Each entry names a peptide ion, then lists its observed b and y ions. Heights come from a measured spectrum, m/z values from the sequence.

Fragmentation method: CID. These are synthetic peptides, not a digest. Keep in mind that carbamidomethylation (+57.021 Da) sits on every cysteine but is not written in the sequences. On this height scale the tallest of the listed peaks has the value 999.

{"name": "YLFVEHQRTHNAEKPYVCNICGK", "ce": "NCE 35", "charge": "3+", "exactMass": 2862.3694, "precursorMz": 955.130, "mz": [364.165, 376.165, 395.200, 424.223, 459.229, 477.249, 507.231, 523.292, 537.280, 591.292, 652.334, 656.333, 684.326, 713.355, 748.873, 751.323, 776.866, 789.393, 813.395, 850.391, 877.442, 895.919, 917.452, 925.968, 1007.500, 1013.454, 1037.999, 1057.034, 1073.553, 1106.529, 1110.507, 1171.050, 1174.600, 1194.071, 1220.584, 1238.602, 1250.613, 1294.118, 1311.659, 1330.628, 1350.660, 1359.139, 1367.645, 1425.702, 1438.682, 1552.725, 1625.782, 1689.784, 1753.877], "i": [67, 8, 12, 81, 24, 38, 42, 30, 72, 119, 76, 59, 59, 199, 89, 158, 23, 236, 555, 154, 999, 159, 220, 135, 77, 131, 137, 233, 41, 283, 992, 235, 62, 115, 29, 204, 322, 52, 35, 80, 39, 77, 26, 9, 53, 24, 99, 21, 7], "ann": ["y3", "y6++", "b6++", "b3", "b7++", "y4", "y8++", "b4", "b8++", "y5", "b5", "b10++", "y11++", "b11++", "b12++", "y6", "y13++", "b6", "b13++", "y7", "b14++", "y15++", "b7", "b15++", "b16++", "y8", "y17++", "b17++", "b8", "y18++", "y9", "y19++", "b9", "b19++", "y20++", "y10", "b20++", "y21++", "b10", "b21++", "y22++", "b22++", "y11", "b11", "y12", "y13", "b13", "y14", "b14"]}

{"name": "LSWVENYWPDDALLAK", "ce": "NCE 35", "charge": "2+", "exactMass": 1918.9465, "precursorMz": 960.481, "mz": [331.234, 387.203, 444.318, 486.271, 515.355, 596.306, 615.314, 630.382, 653.327, 717.849, 729.357, 745.409, 767.383, 842.462, 860.422, 892.420, 1028.541, 1078.499, 1175.552, 1191.604, 1290.579, 1305.647, 1405.606, 1434.690, 1476.643, 1533.758, 1589.727, 1702.811, 1719.838, 1773.848], "i": [22, 26, 23, 32, 31, 6, 35, 25, 3, 12, 41, 29, 5, 999, 73, 208, 941, 162, 10, 196, 10, 212, 10, 181, 11, 49, 26, 35, 2, 21], "ann": ["y3", "b3", "y4", "b4", "y5", "y10++", "b5", "y6", "y11++", "y12++", "b6", "y7", "y13++", "y8", "y14++", "b7", "y9", "b8", "b9", "y10", "b10", "y11", "b11", "y12", "b12", "y13", "b13", "b14", "y14", "b15"]}

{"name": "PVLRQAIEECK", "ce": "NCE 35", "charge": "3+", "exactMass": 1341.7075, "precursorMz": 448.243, "mz": [147.113, 197.128, 218.597, 233.660, 297.690, 307.143, 310.213, 333.208, 339.660, 375.179, 389.750, 436.186, 439.208, 454.272, 466.314, 517.258, 518.793, 565.229, 573.800, 594.372, 598.808, 623.335, 665.409, 678.313, 749.350, 778.493, 877.408, 907.536, 1033.510, 1036.579], "i": [11, 50, 1, 9, 13, 102, 5, 101, 11, 1, 54, 31, 19, 23, 10, 43, 75, 143, 999, 9, 13, 351, 73, 37, 11, 24, 6, 9, 1, 6], "ann": ["y1", "b2", "y3++", "b4++", "b5++", "y2", "b3", "b6++", "y5++", "y6++", "b7++", "y3", "y7++", "b8++", "b4", "y8++", "b9++", "y4", "y9++", "b5", "b10++", "y10++", "b6", "y5", "y6", "b7", "y7", "b8", "y8", "b9"]}

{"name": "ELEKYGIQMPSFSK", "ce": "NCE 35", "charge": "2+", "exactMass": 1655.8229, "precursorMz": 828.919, "mz": [234.145, 243.134, 372.177, 381.213, 417.224, 468.245, 469.244, 481.253, 500.271, 565.298, 579.287, 595.300, 643.334, 663.335, 696.339, 707.855, 712.350, 720.356, 755.866, 764.397, 833.440, 937.481, 961.499, 994.503, 1092.539, 1157.566, 1189.592, 1276.624, 1285.661, 1414.703, 1423.693, 1510.725, 1527.788], "i": [7, 9, 50, 47, 17, 54, 9, 6, 72, 684, 13, 15, 356, 220, 363, 227, 15, 63, 60, 240, 32, 166, 127, 999, 269, 879, 15, 22, 102, 34, 48, 48, 14], "ann": ["y2", "b2", "b3", "y3", "b7++", "y4", "y8++", "b8++", "b4", "y5", "y10++", "b10++", "y11++", "b5", "y6", "y12++", "b12++", "b6", "b13++", "y13++", "b7", "y8", "b8", "y9", "b9", "y10", "b10", "b11", "y11", "y12", "b12", "b13", "y13"]}

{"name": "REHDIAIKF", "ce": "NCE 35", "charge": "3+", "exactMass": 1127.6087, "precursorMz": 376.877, "mz": [147.594, 166.086, 239.655, 269.622, 286.151, 294.181, 296.197, 326.164, 361.683, 407.265, 418.225, 422.240, 423.210, 478.302, 482.272, 486.761, 538.237, 591.386, 651.321, 706.413, 722.358, 835.442, 843.472], "i": [6, 200, 7, 999, 89, 151, 32, 450, 280, 112, 64, 20, 258, 623, 38, 1, 449, 150, 32, 55, 123, 172, 1], "ann": ["y2++", "y1", "y4++", "b4++", "b2", "y2", "y5++", "b5++", "b6++", "y3", "b7++", "y7++", "b3", "y4", "b8++", "y8++", "b4", "y5", "b5", "y6", "b6", "b7", "y7"]}